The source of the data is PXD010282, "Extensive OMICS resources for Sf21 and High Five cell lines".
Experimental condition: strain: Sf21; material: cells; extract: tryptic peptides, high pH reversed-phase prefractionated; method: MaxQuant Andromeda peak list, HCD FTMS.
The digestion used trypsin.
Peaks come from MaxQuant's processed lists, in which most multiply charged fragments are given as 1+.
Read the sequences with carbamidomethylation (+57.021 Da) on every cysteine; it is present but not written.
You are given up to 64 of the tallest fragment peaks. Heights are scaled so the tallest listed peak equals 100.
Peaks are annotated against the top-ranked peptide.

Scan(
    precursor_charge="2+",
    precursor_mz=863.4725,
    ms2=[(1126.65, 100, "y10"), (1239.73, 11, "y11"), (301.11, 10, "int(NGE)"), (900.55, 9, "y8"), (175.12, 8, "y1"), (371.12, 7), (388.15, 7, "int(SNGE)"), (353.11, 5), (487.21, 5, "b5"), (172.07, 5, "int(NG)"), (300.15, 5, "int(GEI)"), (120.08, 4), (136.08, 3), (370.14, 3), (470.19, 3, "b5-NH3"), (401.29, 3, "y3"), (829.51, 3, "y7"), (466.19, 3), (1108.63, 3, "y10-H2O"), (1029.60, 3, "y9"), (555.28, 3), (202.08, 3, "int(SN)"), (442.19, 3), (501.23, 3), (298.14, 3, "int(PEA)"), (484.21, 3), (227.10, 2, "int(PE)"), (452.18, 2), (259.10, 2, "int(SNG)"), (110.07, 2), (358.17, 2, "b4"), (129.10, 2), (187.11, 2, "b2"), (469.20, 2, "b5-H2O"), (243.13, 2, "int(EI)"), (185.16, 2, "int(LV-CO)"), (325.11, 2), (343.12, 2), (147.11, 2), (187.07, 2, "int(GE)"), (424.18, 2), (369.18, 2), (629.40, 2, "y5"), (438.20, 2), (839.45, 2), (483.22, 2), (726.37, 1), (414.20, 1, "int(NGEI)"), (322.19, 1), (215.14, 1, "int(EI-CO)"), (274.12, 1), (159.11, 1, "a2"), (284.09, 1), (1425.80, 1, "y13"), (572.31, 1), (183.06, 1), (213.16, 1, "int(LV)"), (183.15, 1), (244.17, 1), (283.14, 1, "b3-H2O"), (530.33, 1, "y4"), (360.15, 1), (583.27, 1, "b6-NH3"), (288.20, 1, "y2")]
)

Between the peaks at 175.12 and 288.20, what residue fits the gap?
The gap equals 113.08 and corresponds to leucine or isoleucine (L/I), which has a residue mass of 113.08.

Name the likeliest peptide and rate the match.
VSNGEIPEASLVELLR, probability 99%

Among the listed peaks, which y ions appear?
y1, y2, y3, y4, y5, y7, y8, y9, y10, y11 and y13.

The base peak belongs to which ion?
mz=1126.65; ion=y10; description=the last 10 residues (PEASLVELLR), charge 1+